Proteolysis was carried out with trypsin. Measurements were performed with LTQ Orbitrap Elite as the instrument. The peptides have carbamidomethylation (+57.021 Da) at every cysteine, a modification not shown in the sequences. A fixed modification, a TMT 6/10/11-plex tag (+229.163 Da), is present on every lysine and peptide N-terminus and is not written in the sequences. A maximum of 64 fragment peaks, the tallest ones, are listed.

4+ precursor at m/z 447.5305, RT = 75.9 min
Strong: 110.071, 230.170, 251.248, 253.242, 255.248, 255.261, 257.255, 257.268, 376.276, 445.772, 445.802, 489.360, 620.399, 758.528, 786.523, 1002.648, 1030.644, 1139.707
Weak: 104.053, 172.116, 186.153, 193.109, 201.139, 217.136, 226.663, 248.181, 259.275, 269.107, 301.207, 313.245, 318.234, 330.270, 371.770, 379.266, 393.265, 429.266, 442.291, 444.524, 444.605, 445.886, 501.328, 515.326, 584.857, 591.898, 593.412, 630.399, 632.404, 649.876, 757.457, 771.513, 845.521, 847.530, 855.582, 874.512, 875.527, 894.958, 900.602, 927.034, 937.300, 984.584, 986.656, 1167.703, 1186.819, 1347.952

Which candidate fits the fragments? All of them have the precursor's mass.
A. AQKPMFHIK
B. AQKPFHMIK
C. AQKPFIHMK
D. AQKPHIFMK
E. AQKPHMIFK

B
Matched b and y ions per candidate: 7 for A, 11 for B, 7 for C, 5 for D and 5 for E.

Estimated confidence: 0.99
Fragment matches:
mz,ion
104.053,immonium M
110.071,immonium H
230.170,cleaved tag
269.107,int HM
301.207,b1
376.276,y1
429.266,b2
442.291,b4 2+
489.360,y2
620.399,y3
649.876,b7 2+
757.457,y4
758.528,a3
786.523,b3
1002.648,a5
1030.644,b5
1139.707,a6
1167.703,b6